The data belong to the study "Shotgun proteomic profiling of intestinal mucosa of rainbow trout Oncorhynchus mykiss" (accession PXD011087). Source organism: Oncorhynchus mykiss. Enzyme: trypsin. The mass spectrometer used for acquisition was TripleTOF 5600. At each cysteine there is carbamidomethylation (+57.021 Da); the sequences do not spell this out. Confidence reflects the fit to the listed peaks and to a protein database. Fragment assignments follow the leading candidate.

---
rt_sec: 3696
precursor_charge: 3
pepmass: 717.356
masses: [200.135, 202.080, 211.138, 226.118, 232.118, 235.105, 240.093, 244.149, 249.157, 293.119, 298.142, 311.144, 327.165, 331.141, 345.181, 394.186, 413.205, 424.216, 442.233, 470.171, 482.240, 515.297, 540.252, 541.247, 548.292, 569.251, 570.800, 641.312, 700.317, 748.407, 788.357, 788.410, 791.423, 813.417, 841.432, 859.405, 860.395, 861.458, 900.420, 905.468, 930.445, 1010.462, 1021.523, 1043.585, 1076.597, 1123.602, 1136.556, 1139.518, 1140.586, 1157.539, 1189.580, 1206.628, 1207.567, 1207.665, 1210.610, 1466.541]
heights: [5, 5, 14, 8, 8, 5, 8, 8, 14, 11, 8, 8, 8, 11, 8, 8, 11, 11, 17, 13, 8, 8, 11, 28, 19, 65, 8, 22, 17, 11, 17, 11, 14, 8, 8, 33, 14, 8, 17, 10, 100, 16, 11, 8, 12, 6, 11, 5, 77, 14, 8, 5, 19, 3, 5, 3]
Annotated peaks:
- 540.252: y4
- 641.312: y5 +T
- 859.405: y7 +AF
- 930.445: y8 +A
- 1140.586: y10 +PI
- 570.800: y10^2
- 791.423: y14^2
- 202.080: b3 +GSG
- 569.251: b6 +HMV
- 1010.462: b10
- 235.105: int FS
Likeliest peptide: GSGHMVPTDKPIAAFTMFSR (90%)
Modifications: none
Chemical formula: C95H148N26O27S2
Calculated mass: 2149.0449 Da
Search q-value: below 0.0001
Organism: Oncorhynchus mykiss